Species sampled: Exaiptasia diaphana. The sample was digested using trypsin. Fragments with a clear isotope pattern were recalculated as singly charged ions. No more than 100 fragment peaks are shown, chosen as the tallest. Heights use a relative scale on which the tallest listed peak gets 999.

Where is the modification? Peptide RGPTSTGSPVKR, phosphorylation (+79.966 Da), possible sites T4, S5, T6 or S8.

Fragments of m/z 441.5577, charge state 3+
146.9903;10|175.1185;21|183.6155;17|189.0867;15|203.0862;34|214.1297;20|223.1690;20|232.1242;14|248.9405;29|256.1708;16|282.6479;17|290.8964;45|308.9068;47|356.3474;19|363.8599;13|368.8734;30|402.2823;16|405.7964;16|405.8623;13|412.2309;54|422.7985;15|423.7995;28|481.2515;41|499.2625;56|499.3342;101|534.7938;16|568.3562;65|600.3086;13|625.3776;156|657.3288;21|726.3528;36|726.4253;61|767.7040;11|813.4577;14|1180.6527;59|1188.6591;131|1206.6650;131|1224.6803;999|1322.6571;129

The modified site is S8, giving RGPTSTGS(ph)PVKR. The evidence from b6 at 600.3086 and b7 at 657.3288 fits S8 and not T6. ion(s): b5 at 499.2625, b6 at 600.3086 and b7 at 657.3288 | fits: S8 | does not fit: S5. Modification at S8 explains b4 at 412.2309, b5 at 499.2625 and b7 at 657.3288; modification at T4 does not.

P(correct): 0.99
What each peak is: y1 (175.1185), y3 (402.2823), y4 (499.3342), b2 (214.1297), b4 (412.2309), b5 (499.2625), b6 (600.3086), b7 (657.3288), y5-98 (568.3562), y6-98 (625.3776), y7-98 (726.4253), y8-98 (813.4577), y11-98(2+) (534.7938), b5-18 (481.2515), b8-98 (726.3528), parent (1322.6571)